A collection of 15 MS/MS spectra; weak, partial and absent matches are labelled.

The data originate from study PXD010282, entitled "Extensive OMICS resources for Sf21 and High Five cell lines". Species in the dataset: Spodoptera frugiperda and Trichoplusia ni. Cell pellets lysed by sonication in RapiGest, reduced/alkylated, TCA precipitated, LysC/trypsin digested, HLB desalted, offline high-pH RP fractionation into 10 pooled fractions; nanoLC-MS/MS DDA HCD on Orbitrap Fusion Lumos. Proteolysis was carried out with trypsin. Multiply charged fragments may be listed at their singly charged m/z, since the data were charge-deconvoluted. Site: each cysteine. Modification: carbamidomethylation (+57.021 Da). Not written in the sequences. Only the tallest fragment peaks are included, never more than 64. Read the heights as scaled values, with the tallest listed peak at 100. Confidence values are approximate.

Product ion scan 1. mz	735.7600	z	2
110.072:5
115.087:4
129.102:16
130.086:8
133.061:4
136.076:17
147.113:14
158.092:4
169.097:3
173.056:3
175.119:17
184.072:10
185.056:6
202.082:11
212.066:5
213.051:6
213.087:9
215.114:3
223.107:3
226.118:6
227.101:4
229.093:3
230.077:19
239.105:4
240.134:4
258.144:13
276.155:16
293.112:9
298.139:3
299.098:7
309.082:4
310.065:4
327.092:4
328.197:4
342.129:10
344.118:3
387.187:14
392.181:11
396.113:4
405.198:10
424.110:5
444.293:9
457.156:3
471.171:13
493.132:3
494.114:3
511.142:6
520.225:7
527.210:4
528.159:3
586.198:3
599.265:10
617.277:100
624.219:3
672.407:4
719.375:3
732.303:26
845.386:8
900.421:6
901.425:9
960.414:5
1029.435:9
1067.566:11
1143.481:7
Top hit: no reliable match
Measured neutral mass: 1469.505 Da

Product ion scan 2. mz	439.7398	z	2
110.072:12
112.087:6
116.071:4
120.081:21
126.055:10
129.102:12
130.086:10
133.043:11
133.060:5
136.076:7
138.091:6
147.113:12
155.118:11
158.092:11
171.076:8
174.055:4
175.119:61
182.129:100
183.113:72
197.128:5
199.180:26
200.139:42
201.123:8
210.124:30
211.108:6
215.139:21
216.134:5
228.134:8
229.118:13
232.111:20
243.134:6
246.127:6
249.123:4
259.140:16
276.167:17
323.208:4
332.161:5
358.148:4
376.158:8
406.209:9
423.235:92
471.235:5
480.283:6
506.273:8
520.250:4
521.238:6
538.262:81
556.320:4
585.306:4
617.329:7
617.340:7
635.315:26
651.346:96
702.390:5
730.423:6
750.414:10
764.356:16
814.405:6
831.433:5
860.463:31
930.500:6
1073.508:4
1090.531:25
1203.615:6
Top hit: QVLDFTR
Probability correct: 99%
Modified residues: none | Monoisotopic mass: 877.4658 Da | Bond coverage: 6 of 6 | Measured neutral mass: 877.465 Da
Annotation:
- R-NH3 immonium, 112.087
- F immonium, 120.081
- y_1-NH3, 158.092
- y_1, 175.119
- a_2, 200.139
- int. LD-CO, 201.123
- b_2-H2O, 210.124
- b_2-NH3, 211.108
- b_2, 228.134
- int. LD, 229.118
- int. FT, 249.123
- y_2-NH3, 259.140
- y_2, 276.167
- b_3-H2O, 323.208
- y_3-NH3, 406.209
- y_3, 423.235
- y_4-H2O, 520.250
- y_4-NH3, 521.238
- y_4, 538.262
- b_5-H2O, 585.306
- y_5, 651.346
- y_6, 750.414

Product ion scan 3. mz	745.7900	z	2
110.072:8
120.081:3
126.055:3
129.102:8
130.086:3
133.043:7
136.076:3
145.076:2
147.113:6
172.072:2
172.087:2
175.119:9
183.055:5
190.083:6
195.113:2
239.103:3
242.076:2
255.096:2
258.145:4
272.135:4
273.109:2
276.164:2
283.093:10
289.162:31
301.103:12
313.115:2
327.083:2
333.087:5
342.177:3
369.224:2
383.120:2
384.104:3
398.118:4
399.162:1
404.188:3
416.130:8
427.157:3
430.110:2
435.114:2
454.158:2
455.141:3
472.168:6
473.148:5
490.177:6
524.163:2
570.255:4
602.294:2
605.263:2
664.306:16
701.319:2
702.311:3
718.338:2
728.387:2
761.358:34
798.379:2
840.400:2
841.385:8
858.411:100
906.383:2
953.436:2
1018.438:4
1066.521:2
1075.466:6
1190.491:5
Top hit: no reliable match
Measured neutral mass: 1489.565 Da

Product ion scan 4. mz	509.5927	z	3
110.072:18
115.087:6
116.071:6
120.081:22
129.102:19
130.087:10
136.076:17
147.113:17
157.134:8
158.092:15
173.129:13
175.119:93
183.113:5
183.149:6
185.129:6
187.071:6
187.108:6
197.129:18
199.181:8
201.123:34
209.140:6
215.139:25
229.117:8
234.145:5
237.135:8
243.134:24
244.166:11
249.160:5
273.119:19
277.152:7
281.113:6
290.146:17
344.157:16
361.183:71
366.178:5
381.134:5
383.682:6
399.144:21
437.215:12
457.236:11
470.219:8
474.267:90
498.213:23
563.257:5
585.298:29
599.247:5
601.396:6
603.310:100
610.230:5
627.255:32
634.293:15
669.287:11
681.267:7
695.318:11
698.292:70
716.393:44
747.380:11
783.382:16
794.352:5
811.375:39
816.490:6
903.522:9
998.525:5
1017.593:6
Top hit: NM[+15.9949]HVEALLEIADR
Probability correct: 99%
Modified residues: oxidation on M2 | Monoisotopic mass: 1525.7559 Da | Bond coverage: 10 of 12 | Measured neutral mass: 1525.756 Da
Annotation:
- H immonium, 110.072
- int. AL-CO, 157.134
- y_1-NH3, 158.092
- y_1, 175.119
- int. AL, 185.129
- int. AD, 187.071
- int. VE-CO, 201.123
- int. HV-CO, 209.140
- int. LE-CO, 215.139
- int. VE, 229.117
- int. HV, 237.135
- int. LE, 243.134
- y_2-NH3, 273.119
- y_2, 290.146
- y_3-NH3, 344.157
- y_3, 361.183
- int. HVE, 366.178
- b_3-H2O, 381.134
- b_3, 399.144
- int. HVEA, 437.215
- y_4-NH3, 457.236
- a_4, 470.219
- y_4, 474.267
- b_4, 498.213
- b_5-CH4SO, 563.257
- y_5-H2O, 585.298
- y_5, 603.310
- b_5-NH3, 610.230
- b_5, 627.255
- b_6-CH4SO, 634.293
- b_6-NH3, 681.267
- b_6, 698.292
- y_6, 716.393
- b_7-CH4SO, 747.380
- a_7, 783.382
- b_7-NH3, 794.352
- b_7, 811.375

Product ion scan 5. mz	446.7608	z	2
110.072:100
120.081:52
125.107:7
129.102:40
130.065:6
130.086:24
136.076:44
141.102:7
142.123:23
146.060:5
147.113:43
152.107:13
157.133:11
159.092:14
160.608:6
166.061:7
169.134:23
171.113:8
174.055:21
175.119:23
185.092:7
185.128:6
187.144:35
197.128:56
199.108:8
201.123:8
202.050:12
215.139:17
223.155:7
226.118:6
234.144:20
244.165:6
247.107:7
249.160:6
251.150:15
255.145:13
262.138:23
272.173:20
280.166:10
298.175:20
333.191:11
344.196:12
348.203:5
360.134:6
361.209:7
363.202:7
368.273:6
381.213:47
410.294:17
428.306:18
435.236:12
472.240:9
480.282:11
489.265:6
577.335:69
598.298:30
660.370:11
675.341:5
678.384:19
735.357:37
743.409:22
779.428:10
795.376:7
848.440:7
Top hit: LTTPVFSK
Probability correct: 99%
Modified residues: none | Monoisotopic mass: 891.5066 Da | Bond coverage: 7 of 7 | Measured neutral mass: 891.507 Da
Annotation:
- F immonium, 120.081
- y_1-H2O, 129.102
- y_1-NH3, 130.086
- y_1, 147.113
- a_2, 187.144
- b_2-H2O, 197.128
- b_2, 215.139
- y_2, 234.144
- y_5-H2O(2+), 280.166
- b_3-H2O, 298.175
- int. PVF, 344.196
- y_3-H2O, 363.202
- y_3, 381.213
- y_4, 480.282
- y_5, 577.335
- y_6-H2O, 660.370
- y_6, 678.384
- y_7, 779.428

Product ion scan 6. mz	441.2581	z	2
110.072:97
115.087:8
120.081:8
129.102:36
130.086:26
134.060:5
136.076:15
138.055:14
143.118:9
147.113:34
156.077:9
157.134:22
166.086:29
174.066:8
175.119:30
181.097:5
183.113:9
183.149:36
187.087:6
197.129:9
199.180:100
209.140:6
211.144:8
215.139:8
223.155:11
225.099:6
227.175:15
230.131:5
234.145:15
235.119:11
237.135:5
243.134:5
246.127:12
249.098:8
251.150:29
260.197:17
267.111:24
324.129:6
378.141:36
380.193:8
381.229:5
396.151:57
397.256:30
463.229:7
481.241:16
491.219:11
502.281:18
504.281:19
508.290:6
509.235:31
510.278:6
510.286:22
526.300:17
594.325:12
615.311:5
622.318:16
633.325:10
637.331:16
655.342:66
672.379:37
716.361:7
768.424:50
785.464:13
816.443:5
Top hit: LLEEHLK
Probability correct: 85%
Lower-ranked matches: LIEEHLK (confidence 10%)
Modified residues: none | Monoisotopic mass: 880.5018 Da | Bond coverage: 6 of 6 | Measured neutral mass: 880.502 Da
Annotation under the best match:
- H immonium, 110.072
- y_1-H2O, 129.102
- y_1-NH3, 130.086
- y_1, 147.113
- a_2, 199.180
- b_2, 227.175
- y_2, 260.197
- int. EEH-H2O, 378.141
- int. EHL, 380.193
- int. EEH, 396.151
- y_3, 397.256
- y_4-H2O, 508.290
- int. LEEH, 509.235
- y_4, 526.300
- a_5, 594.325
- b_5, 622.318
- y_5-H2O, 637.331
- y_5, 655.342
- y_6, 768.424

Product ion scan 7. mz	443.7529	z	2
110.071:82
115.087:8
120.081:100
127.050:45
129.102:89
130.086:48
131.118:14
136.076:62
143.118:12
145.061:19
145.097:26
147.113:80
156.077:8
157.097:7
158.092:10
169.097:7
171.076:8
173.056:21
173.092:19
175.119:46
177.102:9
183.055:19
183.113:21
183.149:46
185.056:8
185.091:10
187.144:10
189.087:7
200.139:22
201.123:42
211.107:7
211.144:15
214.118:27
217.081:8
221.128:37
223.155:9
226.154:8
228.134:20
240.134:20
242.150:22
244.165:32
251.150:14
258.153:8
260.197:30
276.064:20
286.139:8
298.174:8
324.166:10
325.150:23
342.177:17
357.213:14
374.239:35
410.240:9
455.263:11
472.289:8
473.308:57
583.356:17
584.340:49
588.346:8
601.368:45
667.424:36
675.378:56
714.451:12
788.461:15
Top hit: GDIQVNIK
Probability correct: 98%
Modified residues: none | Monoisotopic mass: 885.4920 Da | Bond coverage: 6 of 7 | Measured neutral mass: 885.491 Da
Annotation:
- y_1-H2O, 129.102
- y_1-NH3, 130.086
- a_2, 145.061
- y_1, 147.113
- b_2, 173.056
- y_2, 260.197
- b_3, 286.139
- int. QVN, 342.177
- y_3-NH3, 357.213
- y_3, 374.239
- int. IQVN, 455.263
- y_4, 473.308
- y_5-NH3, 584.340
- y_5, 601.368
- y_6, 714.451

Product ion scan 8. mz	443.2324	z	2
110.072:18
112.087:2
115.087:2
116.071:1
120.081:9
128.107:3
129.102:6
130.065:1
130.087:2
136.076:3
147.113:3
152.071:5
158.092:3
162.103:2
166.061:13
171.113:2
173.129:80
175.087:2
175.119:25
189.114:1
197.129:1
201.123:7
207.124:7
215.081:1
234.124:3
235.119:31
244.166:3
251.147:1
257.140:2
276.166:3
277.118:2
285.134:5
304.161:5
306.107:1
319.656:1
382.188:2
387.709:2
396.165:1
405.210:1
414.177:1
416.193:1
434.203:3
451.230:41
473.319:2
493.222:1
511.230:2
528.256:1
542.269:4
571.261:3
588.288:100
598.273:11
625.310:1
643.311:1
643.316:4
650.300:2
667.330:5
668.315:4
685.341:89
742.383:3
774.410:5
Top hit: SLPHFER
Probability correct: 90%
Modified residues: none | Monoisotopic mass: 884.4505 Da | Bond coverage: 5 of 6 | Measured neutral mass: 884.450 Da
Annotation:
- H immonium, 110.072
- R-NH3 immonium, 112.087
- F immonium, 120.081
- y_1-NH3, 158.092
- a_2, 173.129
- y_1, 175.119
- b_2, 201.123
- int. PH-CO, 207.124
- int. PH, 235.119
- int. HF-CO, 257.140
- int. FE, 277.118
- int. HF, 285.134
- y_2, 304.161
- int. PHF, 382.188
- int. HFE-H2O, 396.165
- int. HFE, 414.177
- y_3-NH3, 434.203
- y_3, 451.230
- int. PHFE, 511.230
- y_4-NH3, 571.261
- y_4, 588.288
- y_5-H2O, 667.330
- y_5-NH3, 668.315
- y_5, 685.341

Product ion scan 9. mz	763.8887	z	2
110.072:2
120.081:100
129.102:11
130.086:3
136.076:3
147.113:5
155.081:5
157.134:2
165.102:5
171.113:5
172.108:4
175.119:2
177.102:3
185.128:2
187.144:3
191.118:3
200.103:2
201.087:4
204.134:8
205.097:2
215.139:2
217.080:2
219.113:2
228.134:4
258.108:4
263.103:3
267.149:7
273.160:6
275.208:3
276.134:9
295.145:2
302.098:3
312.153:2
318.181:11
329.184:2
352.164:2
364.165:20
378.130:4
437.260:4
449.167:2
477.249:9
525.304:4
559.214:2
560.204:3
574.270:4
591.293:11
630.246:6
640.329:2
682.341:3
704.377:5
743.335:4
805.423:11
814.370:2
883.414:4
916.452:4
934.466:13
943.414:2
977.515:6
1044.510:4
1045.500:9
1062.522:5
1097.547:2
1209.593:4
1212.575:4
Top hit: LGFFQETLNLCGK
Probability correct: 99%
Modified residues: only the fixed ones | Monoisotopic mass: 1525.7599 Da | Bond coverage: 11 of 12 | Measured neutral mass: 1525.763 Da
Annotation:
- F immonium, 120.081
- y_1-H2O, 129.102
- y_1-NH3, 130.086
- y_1, 147.113
- b_2, 171.113
- int. GF-CO, 177.102
- int. TL-CO, 187.144
- y_2, 204.134
- int. GF, 205.097
- int. TL, 215.139
- int. LN, 228.134
- int. QE, 258.108
- int. FF-CO, 267.149
- int. FQ, 276.134
- int. FF, 295.145
- b_3, 318.181
- int. TLN, 329.184
- int. GFF, 352.164
- y_3, 364.165
- y_4, 477.249
- y_5-NH3, 574.270
- y_5, 591.293
- y_6, 704.377
- y_7, 805.423
- y_8-H2O, 916.452
- y_8, 934.466
- y_9-H2O, 1044.510
- y_9-NH3, 1045.500
- y_9, 1062.522
- y_10, 1209.593

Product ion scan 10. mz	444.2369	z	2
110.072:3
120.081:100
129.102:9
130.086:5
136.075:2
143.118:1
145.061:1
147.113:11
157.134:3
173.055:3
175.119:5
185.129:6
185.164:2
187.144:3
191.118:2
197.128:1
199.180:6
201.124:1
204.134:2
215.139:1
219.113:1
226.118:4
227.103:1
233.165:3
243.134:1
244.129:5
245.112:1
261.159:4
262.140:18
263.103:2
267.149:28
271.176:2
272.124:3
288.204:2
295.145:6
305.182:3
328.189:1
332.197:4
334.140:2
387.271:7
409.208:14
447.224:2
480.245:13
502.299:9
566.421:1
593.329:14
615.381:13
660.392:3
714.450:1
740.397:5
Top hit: FFLAFDK
Probability correct: 98%
Modified residues: none | Monoisotopic mass: 886.4589 Da | Bond coverage: 6 of 6 | Measured neutral mass: 886.459 Da
Annotation:
- F immonium, 120.081
- y_1-H2O, 129.102
- y_1-NH3, 130.086
- y_1, 147.113
- int. LA-CO, 157.134
- int. LA, 185.129
- int. AF-CO, 191.118
- int. AF, 219.113
- int. FL-CO, 233.165
- y_2-H2O, 244.129
- y_2-NH3, 245.112
- int. FL, 261.159
- y_2, 262.140
- int. FD, 263.103
- a_2, 267.149
- b_2, 295.145
- int. FLA, 332.197
- int. AFD, 334.140
- y_3, 409.208
- int. LAFD, 447.224
- y_4, 480.245
- y_5, 593.329
- y_6, 740.397

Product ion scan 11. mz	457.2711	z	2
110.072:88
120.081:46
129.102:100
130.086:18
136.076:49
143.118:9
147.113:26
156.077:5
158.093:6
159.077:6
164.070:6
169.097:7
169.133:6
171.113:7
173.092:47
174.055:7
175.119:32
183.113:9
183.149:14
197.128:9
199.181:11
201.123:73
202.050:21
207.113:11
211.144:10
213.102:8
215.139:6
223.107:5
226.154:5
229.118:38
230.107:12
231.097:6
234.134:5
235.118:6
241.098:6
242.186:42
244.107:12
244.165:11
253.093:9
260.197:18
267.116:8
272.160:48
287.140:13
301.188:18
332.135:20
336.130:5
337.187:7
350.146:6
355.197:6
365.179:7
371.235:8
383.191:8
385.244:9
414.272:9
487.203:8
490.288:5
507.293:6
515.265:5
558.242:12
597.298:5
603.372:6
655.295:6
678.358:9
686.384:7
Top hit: no confident match
Measured neutral mass: 912.528 Da

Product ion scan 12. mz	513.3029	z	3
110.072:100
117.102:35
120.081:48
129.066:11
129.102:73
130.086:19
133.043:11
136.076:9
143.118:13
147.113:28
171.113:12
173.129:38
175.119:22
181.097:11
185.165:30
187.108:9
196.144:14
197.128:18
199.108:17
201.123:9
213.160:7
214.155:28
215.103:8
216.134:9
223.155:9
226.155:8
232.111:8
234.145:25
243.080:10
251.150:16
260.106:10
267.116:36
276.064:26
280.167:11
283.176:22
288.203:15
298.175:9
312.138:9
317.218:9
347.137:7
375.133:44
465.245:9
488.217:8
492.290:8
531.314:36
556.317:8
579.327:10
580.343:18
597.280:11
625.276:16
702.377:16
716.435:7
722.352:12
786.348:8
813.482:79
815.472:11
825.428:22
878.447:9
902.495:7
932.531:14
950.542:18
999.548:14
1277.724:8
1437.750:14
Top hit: VIKPTPSLEQQGLK
Probability correct: 90%
Modified residues: none | Monoisotopic mass: 1536.8875 Da | Bond coverage: 6 of 13 | Measured neutral mass: 1536.887 Da
Annotation:
- y_1-H2O, 129.102
- y_1-NH3, 130.086
- y_1, 147.113
- a_2, 185.165
- b_2, 213.160
- y_3, 317.218
- y_6, 702.377
- y_8, 902.495
- y_9, 999.548

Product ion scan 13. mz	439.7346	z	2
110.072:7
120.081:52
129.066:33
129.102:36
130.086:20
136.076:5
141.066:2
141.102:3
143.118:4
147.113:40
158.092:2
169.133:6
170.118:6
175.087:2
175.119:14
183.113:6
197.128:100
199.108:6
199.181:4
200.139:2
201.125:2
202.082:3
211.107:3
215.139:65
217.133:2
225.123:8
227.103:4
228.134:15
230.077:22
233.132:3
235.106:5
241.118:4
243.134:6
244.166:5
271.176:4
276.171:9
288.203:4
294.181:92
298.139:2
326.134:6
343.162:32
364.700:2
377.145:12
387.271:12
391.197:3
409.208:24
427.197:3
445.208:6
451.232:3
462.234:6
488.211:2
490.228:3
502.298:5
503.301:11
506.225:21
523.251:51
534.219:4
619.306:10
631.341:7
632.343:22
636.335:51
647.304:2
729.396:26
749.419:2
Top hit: EILNDFK
Probability correct: 90%
Lower-ranked matches: EIINDFK (confidence 10%)
Modified residues: none | Monoisotopic mass: 877.4545 Da | Bond coverage: 6 of 6 | Measured neutral mass: 877.455 Da
Annotation under the best match:
- F immonium, 120.081
- y_1-H2O, 129.102
- y_1-NH3, 130.086
- y_1, 147.113
- int. LN-CO, 200.139
- int. ND-CO, 202.082
- a_2, 215.139
- b_2-H2O, 225.123
- int. LN, 228.134
- int. ND, 230.077
- b_2, 243.134
- y_2-H2O, 276.171
- y_2, 294.181
- int. LND, 343.162
- int. NDF, 377.145
- y_3-H2O, 391.197
- y_3, 409.208
- int. LNDF, 490.228
- y_4-NH3, 506.225
- y_4, 523.251
- y_5-NH3, 619.306
- y_5, 636.335
- y_6, 749.419

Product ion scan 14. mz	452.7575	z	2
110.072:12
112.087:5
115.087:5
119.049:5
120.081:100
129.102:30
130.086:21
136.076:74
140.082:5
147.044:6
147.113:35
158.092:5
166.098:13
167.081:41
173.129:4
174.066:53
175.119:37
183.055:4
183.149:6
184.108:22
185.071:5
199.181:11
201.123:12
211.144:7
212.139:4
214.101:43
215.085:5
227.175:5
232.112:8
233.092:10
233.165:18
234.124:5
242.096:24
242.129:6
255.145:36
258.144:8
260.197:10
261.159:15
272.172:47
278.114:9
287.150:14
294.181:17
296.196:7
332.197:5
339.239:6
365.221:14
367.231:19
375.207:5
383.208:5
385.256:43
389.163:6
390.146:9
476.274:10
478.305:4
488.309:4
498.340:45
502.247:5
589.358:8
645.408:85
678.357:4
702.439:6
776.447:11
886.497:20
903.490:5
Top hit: QMFLLPR
Probability correct: 98%
Modified residues: none | Monoisotopic mass: 903.5000 Da | Bond coverage: 6 of 6 | Measured neutral mass: 903.500 Da
Annotation:
- R-NH3 immonium, 112.087
- F immonium, 120.081
- y_1-NH3, 158.092
- y_1, 175.119
- int. LP-CO, 183.149
- int. LL-CO, 199.181
- int. LP, 211.144
- int. LL, 227.175
- a_2, 232.112
- int. FL-CO, 233.165
- b_2-H2O, 242.096
- y_2-NH3, 255.145
- int. FL, 261.159
- y_2, 272.172
- y_3, 385.256
- b_3-H2O, 389.163
- b_3-NH3, 390.146
- y_4, 498.340
- b_4-H2O, 502.247
- y_5, 645.408
- y_6, 776.447

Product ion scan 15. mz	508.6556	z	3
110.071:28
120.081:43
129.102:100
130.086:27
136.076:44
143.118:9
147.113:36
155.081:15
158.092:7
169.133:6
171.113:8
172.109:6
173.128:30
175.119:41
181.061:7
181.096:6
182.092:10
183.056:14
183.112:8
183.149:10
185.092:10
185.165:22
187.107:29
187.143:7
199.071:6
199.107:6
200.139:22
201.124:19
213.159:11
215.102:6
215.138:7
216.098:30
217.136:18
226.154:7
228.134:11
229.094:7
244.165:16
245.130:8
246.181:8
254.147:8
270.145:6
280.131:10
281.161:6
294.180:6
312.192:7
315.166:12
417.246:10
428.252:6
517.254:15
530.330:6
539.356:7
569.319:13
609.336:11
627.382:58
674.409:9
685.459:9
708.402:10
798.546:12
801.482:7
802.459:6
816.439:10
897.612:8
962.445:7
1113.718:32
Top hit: QAVISQVIKPTIVK
Probability correct: 90%
Modified residues: none | Monoisotopic mass: 1522.9447 Da | Bond coverage: 5 of 13 | Measured neutral mass: 1522.945 Da
Annotation:
- y_1-H2O, 129.102
- y_1-NH3, 130.086
- y_1, 147.113
- a_2, 172.109
- b_2-H2O, 182.092
- y_2, 246.181
- b_3-H2O, 281.161
- y_5-H2O, 539.356
- b_6-H2O, 609.336
- y_6, 685.459
- b_7-H2O, 708.402
- y_7, 798.546
- y_8, 897.612